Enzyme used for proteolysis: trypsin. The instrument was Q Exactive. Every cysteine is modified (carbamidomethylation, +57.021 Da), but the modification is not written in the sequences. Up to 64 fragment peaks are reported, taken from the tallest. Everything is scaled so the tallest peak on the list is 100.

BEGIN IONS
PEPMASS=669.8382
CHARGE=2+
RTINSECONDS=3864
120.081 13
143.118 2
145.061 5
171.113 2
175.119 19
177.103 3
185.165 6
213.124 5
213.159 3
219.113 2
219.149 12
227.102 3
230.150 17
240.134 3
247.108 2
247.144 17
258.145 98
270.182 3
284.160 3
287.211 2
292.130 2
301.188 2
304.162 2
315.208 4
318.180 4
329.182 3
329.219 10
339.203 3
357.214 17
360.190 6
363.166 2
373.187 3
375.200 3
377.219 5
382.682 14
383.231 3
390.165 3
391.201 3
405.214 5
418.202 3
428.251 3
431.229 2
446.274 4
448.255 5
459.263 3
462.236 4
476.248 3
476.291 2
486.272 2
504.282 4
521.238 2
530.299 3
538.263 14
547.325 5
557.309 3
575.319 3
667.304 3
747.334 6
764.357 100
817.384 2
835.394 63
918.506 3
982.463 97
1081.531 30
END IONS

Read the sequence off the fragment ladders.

The 2+ precursor at m/z 669.8382 corresponds to a neutral mass of 1337.662 Da.

y series read C-terminus first; origin at water plus a proton (19.018):
y1 175.119: +156.101 = R
y2 304.162: +129.043 = E
y3 375.200: +71.038 = A
y4 538.263: +163.063 = Y
y5 667.304: +129.041 = E
y6 764.357: +97.053 = P
y7 835.394: +71.037 = A
y8 982.463: +147.069 = F
y9 1081.531: +99.068 = V
Mass difference, last y ion to MH+: 257.14 = possibly E + K, or R + T (order not shown)

The b-ion series, read from the N-terminus, with a start of 1.007 (one proton):
b2 145.061: +144.054 = possibly G + S (order not shown)
b3 258.145: +113.084 = L/I
b4 357.214: +99.069 = V
b5 504.282: +147.068 = F
b6 575.319: +71.037 = A

Putting the steps together: <144.054>LVFAPEYAER. This is not a full sequence. L = Leu or Ile.

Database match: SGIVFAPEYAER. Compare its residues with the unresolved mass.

- SG: calculated 144.053, observed 144.054
The whole peptide comes to 1337.662 Da, against 1337.662 measured.

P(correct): 0.99
Peak assignments:
- 764.357: y6
- 258.145: b3
- 982.463: y8
- 835.394: y7
- 1081.531: y9
- 175.119: y1
- 357.214: b4
- 230.150: a3
- 247.144: internal VF
- 382.682: y6(2+)
- 538.263: y4
- 120.081: immonium F
- 219.149: internal VF-CO
- 329.219: a4
- 185.165: internal IV-CO
- 747.334: y6-NH3
- 547.325: a6
- 145.061: b2
- 318.180: internal VFA
- 504.282: b5
- 339.203: b4-H2O
- 227.102: internal PE
- 213.159: internal IV
- 375.200: y3
- 270.182: internal GIV
- 557.309: b6-H2O
- 240.134: b3-H2O
- 575.319: b6
- 390.165: internal PEY
- 667.304: y5
- 418.202: y7(2+)
- 486.272: b5-H2O
- 143.118: internal GI-CO
- 171.113: internal GI
- 219.113: internal FA
- 817.384: y7-H2O
- 304.162: y2
- 521.238: y4-NH3